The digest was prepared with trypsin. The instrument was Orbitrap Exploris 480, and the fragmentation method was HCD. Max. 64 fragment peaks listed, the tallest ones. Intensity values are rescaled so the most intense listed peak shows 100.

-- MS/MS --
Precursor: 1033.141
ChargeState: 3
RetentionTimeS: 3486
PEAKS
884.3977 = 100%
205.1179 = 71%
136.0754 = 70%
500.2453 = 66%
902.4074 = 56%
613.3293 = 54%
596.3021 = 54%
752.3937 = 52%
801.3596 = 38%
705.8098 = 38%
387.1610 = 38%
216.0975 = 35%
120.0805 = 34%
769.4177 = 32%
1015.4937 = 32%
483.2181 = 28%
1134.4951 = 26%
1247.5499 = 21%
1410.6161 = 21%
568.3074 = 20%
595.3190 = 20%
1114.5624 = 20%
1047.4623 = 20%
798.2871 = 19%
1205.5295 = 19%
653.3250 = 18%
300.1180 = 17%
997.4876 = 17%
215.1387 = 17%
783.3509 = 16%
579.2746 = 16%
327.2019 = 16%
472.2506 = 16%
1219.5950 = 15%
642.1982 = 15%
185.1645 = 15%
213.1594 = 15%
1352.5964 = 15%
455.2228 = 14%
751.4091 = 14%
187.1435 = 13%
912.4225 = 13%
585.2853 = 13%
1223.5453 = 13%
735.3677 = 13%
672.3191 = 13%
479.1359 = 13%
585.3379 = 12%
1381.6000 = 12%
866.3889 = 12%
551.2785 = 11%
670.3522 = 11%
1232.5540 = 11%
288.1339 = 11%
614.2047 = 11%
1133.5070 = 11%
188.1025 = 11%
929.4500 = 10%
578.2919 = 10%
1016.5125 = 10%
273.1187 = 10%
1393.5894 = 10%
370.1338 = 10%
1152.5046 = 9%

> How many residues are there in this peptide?
Number of residues: 28.

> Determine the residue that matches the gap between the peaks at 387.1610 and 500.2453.
It works out to 113.0843, which fits leucine or isoleucine (L/I) (residue mass 113.0841).

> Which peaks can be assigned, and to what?
y2+ +VS 205.1179
y11+ 1219.5950
b2+ +NT 216.0975
b3+ +G 273.1187
b4+ +N 387.1610
b5+ +L 500.2453
b6+ +L 613.3293
b7+ +G 670.3522
b8+ +V 769.4177
b9+ +C(+57.02) 929.4500
b11+ +GM(+15.99) 1133.5070
b12+ +N 1247.5499
b13+ +Y 1410.6161
y18-H2O++ 1047.4623
y21-H2O++ 1205.5295
b4-NH3+ 370.1338
b5-NH3+ 483.2181
b6-H2O+ 595.3190
b6-NH3+ 596.3021
b7-NH3+ 653.3250
b8-H2O+ 751.4091
b8-NH3+ 752.3937
b9-NH3+ 912.4225
b13-NH3+ 1393.5894
b22-NH3++ 1223.5453
b25-H2O++ 1381.6000
a2+ 188.1025
a5+ 472.2506
a6+ 585.3379
int. LV-CO 185.1645
int. TL-CO 187.1435
int. LV 213.1594
int. TL 215.1387
int. PTK 327.2019
int. C(+57.02)GM(+15.99)N 479.1359
int. PTKEE 585.2853
int. PTKEES 672.3191
F immonium 120.0805
Y immonium 136.0754

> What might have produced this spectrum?
NTGNLLGVC(+57.02)GM(+15.99)NYFASYPTKEESETLVS
Certainty: 99%

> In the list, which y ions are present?
y2 and y11.